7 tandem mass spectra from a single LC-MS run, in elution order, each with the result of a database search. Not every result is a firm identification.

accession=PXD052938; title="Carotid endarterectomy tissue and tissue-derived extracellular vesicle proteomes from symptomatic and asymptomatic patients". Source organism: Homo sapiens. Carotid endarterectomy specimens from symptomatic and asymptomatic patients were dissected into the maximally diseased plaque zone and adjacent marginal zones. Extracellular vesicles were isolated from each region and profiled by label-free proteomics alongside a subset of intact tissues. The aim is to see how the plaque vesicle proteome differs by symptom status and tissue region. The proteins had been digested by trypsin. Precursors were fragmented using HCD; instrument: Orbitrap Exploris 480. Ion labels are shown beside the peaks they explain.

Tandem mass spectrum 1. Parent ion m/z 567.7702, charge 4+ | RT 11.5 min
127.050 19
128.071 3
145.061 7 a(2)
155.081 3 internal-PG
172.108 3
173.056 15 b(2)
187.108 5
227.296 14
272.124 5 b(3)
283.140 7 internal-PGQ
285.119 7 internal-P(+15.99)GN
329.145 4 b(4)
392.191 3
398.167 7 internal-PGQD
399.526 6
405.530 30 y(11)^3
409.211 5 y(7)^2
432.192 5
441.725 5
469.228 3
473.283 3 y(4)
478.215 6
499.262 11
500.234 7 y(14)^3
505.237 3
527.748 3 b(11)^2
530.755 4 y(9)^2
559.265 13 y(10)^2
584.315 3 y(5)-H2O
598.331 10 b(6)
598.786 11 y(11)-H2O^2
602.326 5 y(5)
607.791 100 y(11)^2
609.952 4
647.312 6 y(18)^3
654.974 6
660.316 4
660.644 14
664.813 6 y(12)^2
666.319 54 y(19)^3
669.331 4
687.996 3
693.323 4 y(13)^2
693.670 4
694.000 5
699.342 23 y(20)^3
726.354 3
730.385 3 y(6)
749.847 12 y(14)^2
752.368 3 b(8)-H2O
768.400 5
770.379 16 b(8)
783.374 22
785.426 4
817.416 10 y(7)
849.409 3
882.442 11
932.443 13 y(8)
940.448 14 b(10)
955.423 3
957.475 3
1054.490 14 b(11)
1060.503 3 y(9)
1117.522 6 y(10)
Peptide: GDVGIRGDP(+15.99)GNPGQDSQERGP(+15.99)K
Certainty: 0.75

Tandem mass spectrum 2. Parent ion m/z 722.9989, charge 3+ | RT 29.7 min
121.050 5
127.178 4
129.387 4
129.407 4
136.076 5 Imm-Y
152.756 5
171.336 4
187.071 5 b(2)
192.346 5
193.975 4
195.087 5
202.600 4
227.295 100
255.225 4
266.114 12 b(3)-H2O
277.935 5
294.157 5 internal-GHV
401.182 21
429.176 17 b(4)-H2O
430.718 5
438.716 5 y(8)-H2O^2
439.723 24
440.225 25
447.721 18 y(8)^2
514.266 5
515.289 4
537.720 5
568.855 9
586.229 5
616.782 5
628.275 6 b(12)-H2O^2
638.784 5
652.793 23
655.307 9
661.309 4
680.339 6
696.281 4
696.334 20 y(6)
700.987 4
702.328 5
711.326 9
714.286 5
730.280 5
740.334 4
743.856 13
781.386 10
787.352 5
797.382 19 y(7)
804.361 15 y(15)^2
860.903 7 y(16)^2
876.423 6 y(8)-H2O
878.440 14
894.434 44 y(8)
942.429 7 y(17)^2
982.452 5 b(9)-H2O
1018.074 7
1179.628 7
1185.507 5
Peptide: EGPYIGHVM(+15.99)EGSPTGTTVM(+31.99)R
Certainty: 0.35

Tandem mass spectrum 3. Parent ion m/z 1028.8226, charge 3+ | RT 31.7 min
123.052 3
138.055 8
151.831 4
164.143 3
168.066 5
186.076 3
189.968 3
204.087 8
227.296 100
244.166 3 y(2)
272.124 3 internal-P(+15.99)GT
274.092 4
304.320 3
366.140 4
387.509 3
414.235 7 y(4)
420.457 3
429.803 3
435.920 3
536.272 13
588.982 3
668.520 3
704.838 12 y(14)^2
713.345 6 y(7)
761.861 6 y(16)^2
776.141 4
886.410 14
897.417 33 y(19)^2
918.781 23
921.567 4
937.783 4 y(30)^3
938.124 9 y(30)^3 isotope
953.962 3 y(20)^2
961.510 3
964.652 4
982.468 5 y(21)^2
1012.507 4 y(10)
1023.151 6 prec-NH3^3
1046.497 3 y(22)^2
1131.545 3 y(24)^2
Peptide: GDTGPP(+15.99)GPQGLQGLP(+15.99)GTGGPP(+15.99)GENGKP(+15.99)GEP(+15.99)GPK
Certainty: 0.30

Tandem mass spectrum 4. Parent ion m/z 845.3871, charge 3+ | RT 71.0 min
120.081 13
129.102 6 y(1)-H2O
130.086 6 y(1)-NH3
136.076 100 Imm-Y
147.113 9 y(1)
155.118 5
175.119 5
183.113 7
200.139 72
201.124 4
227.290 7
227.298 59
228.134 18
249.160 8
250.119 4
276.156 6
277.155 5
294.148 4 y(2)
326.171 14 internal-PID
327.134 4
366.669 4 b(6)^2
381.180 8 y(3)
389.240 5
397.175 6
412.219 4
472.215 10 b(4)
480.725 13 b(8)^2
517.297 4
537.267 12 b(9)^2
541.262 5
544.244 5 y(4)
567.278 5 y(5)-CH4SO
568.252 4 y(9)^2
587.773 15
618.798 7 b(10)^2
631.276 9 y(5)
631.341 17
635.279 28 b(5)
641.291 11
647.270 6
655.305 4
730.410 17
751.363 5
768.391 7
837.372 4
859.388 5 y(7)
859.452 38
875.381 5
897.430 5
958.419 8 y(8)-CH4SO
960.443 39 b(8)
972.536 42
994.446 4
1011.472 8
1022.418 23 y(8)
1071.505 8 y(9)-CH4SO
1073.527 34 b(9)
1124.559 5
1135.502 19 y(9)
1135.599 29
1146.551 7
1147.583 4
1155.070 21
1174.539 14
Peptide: RAEDYPIDLYYLM(+31.99)DLSYSM(+15.99)K
Certainty: 0.90
From protein: Integrin beta-1 (ITGB1, P05556); Order taken from the database: R1-D4, I7-D8, D14-L15

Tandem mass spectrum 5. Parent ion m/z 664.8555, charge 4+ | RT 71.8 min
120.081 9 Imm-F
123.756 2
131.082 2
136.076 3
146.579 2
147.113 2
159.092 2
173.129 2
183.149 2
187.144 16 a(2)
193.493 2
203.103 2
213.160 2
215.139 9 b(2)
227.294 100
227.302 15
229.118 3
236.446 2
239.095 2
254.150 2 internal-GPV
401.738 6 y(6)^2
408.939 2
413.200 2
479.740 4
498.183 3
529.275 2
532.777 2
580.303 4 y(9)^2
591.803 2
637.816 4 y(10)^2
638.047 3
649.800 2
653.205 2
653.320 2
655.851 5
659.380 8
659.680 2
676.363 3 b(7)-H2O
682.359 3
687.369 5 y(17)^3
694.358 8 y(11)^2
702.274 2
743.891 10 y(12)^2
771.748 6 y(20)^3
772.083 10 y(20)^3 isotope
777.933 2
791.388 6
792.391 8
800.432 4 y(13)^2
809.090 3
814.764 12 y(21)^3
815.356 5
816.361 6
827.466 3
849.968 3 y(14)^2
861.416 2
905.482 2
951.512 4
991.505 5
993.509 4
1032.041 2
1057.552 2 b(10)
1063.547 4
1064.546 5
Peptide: TLEGPVPLEVIVIDQNDNRPIFR + a sodium ion in place of a proton (+21.982 Da) (site open)
Certainty: 0.40

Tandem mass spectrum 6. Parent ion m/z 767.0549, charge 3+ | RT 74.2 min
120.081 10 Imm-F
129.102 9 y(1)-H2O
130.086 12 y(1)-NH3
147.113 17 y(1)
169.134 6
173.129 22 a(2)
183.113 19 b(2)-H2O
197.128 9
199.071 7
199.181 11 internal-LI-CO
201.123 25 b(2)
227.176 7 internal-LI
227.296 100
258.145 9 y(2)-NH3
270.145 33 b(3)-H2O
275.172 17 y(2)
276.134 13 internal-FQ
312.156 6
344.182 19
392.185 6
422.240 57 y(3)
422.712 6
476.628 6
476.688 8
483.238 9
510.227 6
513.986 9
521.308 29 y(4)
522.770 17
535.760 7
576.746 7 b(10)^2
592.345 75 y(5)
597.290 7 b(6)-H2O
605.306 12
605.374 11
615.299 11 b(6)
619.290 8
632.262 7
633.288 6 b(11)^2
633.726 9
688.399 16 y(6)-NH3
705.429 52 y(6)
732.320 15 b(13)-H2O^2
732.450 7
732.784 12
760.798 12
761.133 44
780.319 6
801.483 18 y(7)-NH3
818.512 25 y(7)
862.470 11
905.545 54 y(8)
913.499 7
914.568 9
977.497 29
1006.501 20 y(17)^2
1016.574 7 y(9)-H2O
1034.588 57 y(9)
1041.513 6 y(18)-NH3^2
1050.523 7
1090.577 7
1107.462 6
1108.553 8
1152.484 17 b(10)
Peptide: ISSPTETERC(+47.98)IESLIAVFQK
Certainty: 0.85
From protein: Protein S100-A11 (S100A11, P31949); Order taken from the database: I1-S2, P4-E6, T7-C10

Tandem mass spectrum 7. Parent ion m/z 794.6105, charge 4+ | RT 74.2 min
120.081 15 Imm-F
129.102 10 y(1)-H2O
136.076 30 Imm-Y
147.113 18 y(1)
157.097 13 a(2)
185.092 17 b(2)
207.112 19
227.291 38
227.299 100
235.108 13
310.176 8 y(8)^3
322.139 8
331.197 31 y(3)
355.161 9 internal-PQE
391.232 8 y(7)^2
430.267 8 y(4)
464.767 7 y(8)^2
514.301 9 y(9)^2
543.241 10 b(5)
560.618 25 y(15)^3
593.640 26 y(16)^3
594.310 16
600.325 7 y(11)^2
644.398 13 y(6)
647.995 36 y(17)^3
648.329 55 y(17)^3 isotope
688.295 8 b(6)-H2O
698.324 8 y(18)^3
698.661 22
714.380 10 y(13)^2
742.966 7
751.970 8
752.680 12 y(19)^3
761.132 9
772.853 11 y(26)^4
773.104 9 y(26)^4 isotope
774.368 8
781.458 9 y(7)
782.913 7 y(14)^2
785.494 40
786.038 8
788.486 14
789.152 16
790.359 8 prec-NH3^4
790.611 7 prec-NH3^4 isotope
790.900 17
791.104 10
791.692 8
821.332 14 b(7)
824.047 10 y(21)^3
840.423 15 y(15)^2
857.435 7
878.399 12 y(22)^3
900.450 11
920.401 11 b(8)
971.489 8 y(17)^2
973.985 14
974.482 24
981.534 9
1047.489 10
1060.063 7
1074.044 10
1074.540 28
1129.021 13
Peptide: SPQETYDVYC(+47.98)YVDHLDGDVFHLTVPSK
Certainty: 0.85
From protein: Versican core protein (VCAN, P13611); Order taken from the database: Q3-T5, L15-D16, G17-D18, L22-T23, P25-S26